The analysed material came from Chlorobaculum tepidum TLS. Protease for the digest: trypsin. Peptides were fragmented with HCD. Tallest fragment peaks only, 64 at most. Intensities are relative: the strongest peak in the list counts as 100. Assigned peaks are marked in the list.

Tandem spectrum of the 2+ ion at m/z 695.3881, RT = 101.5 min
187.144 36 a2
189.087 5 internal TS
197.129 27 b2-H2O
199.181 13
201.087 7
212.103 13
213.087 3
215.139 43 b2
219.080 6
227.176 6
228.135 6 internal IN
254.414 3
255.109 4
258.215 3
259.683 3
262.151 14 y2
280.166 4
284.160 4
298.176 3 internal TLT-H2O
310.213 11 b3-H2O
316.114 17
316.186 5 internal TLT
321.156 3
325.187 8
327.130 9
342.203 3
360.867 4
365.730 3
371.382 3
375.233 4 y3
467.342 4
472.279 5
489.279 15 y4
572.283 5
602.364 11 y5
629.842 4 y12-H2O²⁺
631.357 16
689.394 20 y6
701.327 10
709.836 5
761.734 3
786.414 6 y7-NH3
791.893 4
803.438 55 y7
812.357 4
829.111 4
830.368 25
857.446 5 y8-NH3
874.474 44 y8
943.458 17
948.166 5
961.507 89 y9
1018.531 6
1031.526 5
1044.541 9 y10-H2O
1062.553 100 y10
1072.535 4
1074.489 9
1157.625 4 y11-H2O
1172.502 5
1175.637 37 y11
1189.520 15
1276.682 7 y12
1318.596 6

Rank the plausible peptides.
LTLTSANSINISR [0.99]